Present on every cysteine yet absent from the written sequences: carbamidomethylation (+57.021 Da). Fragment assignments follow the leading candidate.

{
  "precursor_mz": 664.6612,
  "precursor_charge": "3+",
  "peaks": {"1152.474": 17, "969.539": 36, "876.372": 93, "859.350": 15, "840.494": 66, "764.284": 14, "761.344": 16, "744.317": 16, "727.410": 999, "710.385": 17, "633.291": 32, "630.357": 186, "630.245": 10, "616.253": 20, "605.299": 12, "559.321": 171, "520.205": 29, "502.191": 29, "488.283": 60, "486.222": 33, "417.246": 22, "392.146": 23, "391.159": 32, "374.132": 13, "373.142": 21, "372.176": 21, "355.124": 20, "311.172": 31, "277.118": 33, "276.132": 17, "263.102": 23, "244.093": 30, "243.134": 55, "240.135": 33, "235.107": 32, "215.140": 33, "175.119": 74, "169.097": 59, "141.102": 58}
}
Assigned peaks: y1 = 175.119; y3 = 417.246; y4 = 488.283; y5 = 559.321; y6 = 630.357; y7 = 727.410; y8 = 840.494; y9 = 969.539; b2 = 243.134; b3 = 372.176; b4 = 486.222; b5 = 633.291; b6 = 761.344; b7 = 876.372; b9 = 1152.474; y7-NH3 = 710.385; b6-NH3 = 744.317; b7-NH3 = 859.350; a2 = 215.140; PA-CO internal = 141.102; PA internal = 169.097; DF-CO internal = 235.107; PAA internal = 240.135; EN internal = 244.093; DF internal = 263.102; FQ internal = 276.132; FE internal = 277.118; PAAA internal = 311.172; DFE-H2O internal = 374.132; ENF internal = 391.159; DFE internal = 392.146; EENF internal = 520.205
Shortlist: {"IEENFQDFELPAAALER": 0.99}
Molecular formula: C89H134N22O30 | Calculated monoisotopic mass: 1990.9636 Da | Explained intensity: 95% | Cleavages seen: 14 of 16 | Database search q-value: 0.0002 | Source protein: NADP-dependent oxidoreductase domain-containing protein (BJF96_g7378, A0A2J8D0Q7) | Protein positions: 264-280 | Neutral mass: 1990.962 Da

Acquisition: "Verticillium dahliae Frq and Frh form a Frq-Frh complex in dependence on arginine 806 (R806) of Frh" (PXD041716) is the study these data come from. The sample was taken from Verticillium dahliae JR2. Experimental condition: strain: JR2; material: mycelium; medium: simulated xylem medium; time: 2 days; extract: GFP pull-down eluate. Digestion was done with trypsin. Spectrometer: Q Exactive HF. The software merged each recognised isotope cluster into one peak at charge 1.